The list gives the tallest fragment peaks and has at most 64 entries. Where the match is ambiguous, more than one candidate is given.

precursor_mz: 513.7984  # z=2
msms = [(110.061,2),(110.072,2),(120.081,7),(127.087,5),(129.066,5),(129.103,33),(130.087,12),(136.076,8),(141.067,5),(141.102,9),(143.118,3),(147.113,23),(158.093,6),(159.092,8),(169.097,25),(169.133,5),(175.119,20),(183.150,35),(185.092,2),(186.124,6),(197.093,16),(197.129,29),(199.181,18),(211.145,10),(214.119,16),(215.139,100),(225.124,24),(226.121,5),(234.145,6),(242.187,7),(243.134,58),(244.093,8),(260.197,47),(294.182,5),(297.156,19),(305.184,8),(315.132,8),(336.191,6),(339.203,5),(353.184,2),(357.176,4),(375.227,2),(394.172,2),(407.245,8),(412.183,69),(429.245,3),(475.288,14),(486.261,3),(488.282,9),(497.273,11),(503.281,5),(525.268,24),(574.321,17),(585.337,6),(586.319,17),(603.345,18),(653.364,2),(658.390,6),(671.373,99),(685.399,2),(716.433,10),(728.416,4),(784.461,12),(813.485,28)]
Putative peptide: ELLPAQDIK (confident, 99%)
Molecular formula: C46H79N11O15
Calculated mass: 1025.5757 Da
Mass error: +6.4 ppm
Explained intensity: 67%
Bonds covered: 7 of 8
Source protein: Complement factor B (CFB, P00751)
Residues: 621-629
Taxon: Homo sapiens
What each peak is:
* 147.11 = y1
* 260.20 = y2
* 375.23 = y3
* 503.28 = y4
* 574.32 = y5
* 671.37 = y6
* 336.19 = y6^2
* 784.46 = y7
* 243.13 = b2
* 129.10 = y1-H2O
* 130.09 = y1-NH3
* 242.19 = y2-H2O
* 486.26 = y4-NH3
* 653.36 = y6-H2O
* 225.12 = b2-H2O
* 215.14 = a2
* 141.10 = internal-PA-CO
* 169.10 = internal-PA
* 183.15 = internal-LP-CO
* 211.15 = internal-LP
* 244.09 = internal-QD
* 297.16 = internal-PAQ
* 315.13 = internal-AQD
* 357.18 = internal-QDI
* 412.18 = internal-PAQD
* 525.27 = internal-PAQDI

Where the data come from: The analysed material came from Homo sapiens. The experiment used HCD for fragmentation.